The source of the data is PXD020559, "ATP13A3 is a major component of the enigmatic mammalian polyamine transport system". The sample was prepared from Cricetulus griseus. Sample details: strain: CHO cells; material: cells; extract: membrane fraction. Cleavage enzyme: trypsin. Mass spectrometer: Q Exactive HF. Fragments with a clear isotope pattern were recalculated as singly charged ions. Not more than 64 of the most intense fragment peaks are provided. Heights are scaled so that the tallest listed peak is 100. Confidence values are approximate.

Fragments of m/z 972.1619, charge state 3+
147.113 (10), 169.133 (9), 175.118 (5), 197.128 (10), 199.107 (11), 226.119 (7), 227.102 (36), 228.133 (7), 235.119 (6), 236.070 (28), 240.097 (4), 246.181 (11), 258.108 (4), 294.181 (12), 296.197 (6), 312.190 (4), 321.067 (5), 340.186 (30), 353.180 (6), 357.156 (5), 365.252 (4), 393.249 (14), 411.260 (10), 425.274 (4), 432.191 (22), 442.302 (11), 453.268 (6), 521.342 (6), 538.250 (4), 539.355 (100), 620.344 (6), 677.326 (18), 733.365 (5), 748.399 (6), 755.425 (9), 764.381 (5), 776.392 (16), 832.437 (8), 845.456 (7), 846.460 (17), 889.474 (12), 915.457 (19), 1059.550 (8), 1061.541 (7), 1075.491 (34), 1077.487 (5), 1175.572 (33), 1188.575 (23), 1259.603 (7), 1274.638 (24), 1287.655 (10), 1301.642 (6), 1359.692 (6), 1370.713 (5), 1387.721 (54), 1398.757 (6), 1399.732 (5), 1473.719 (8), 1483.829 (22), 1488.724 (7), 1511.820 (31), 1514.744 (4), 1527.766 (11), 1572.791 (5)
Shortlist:
1. VNGEVPHVDIDVLPEIIC(cam)C(cam)SEPPVVK | firm, 99%
Mods: carbamidomethylation on C18 and carbamidomethylation on C19 | Chemical formula: C128H208N32O41S2 | Monoisotopic mass: 2913.4616 Da | Matched intensity: 62% | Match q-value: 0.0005 | From protein: Band 4.1-like protein 2 (Epb41l2, A0A061IIW3) | Protein positions: 894-919
Ions assigned: 147.113 y(1), 246.181 y(2), 442.302 y(4), 539.355 y(5), 755.425 y(7), 915.457 y(8), 1075.491 y(9), 538.250 y(9)++, 1188.575 y(10), 1527.766 y(13), 764.381 y(13)++, 733.365 b(7), 832.437 b(8), 1175.572 b(11), 1274.638 b(12), 1387.721 b(13), 425.274 y(4)-NH3, 169.133 internal VP-CO, 197.128 internal VP, 199.107 internal PE-CO, 227.102 internal PE, 235.119 internal PH, 294.181 internal PPV, 296.197 internal PVV, 321.067 internal C(cam)C(cam), 340.186 internal LPE, 393.249 internal PPVV, 453.268 internal LPEI, 677.326 internal PHVDID